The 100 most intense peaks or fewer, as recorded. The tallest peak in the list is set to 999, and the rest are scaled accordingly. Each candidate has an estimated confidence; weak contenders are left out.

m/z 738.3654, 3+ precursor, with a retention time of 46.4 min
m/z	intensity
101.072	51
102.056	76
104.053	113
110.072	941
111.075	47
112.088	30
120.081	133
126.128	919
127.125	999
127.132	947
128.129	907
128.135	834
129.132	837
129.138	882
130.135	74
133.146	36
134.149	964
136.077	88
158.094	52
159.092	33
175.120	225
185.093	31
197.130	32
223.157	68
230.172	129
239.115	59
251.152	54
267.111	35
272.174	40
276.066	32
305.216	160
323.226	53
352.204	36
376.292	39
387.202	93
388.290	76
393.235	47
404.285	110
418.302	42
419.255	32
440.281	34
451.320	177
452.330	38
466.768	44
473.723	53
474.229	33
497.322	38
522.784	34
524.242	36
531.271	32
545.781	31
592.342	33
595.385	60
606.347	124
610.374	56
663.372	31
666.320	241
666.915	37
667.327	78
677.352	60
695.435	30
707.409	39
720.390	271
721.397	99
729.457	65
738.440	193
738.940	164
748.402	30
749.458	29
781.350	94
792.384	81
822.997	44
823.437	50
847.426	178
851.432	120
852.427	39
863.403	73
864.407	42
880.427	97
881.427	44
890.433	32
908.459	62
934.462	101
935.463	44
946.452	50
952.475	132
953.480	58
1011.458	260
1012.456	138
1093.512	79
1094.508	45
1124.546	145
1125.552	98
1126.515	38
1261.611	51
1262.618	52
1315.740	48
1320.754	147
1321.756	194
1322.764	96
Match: (+304.21)-VSDNMTHLMVDFSQER
How sure: secure
Mods: a TMTpro tag on the N-terminus | Formula: C87[13C]7H150N24[15N]2O31S2 | Error: +7.5 ppm | Intensity explained: 79% | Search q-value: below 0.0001 | Protein match: FSD1-like protein (Fsd1l, Q8BYN5) | Position in protein: 138-153 | Species: Mus musculus | Residues whose order the peaks leave open: S2-D3, F12-E15
Peaks accounted for: 175.120 is y1, 666.320 is y5, 781.350 is y6, 880.427 is y7, 1011.458 is y8, 1124.546 is y9, 1261.611 is y10, 404.285 is b1, 606.347 is b3, 720.390 is b4, 851.432 is b5, 952.475 is b6, 158.094 is y1-NH3, 863.403 is y7-NH3, 934.462 is b6-H2O, 946.452 is b14-H2O^2+, 376.292 is a1, 823.437 is a5, 223.157 is int(HL-CO), 239.115 is int(TH), 251.152 is int(HL), 101.072 is Imm-Q, 102.056 is Imm-E, 104.053 is Imm-M, 110.072 is Imm-H, 112.088 is Imm-R-NH3, 120.081 is Imm-F, 305.216 is whole tag, 126.128 is reporter ion, 127.125 is reporter ion, 127.132 is reporter ion, 128.129 is reporter ion, 128.135 is reporter ion, 129.132 is reporter ion, 129.138 is reporter ion, 130.135 is reporter ion, 133.146 is reporter ion, 134.149 is reporter ion, 111.075 is Imm-H isotope, 667.327 is y5 isotope, 721.397 is b4 isotope, 864.407 is y7-NH3 isotope, 881.427 is y7 isotope, 935.463 is b6-H2O isotope, 953.480 is b6 isotope, 1012.456 is y8 isotope, 1125.552 is y9 isotope, 1262.618 is y10 isotope

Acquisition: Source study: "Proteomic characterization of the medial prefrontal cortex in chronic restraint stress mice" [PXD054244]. Sample: Mus musculus. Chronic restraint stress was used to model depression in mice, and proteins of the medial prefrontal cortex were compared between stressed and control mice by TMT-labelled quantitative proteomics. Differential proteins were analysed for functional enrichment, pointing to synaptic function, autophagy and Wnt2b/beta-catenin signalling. Conditions of this sample: material: medial prefrontal cortex. Protein cleavage by trypsin. Instrument: Orbitrap Fusion Lumos.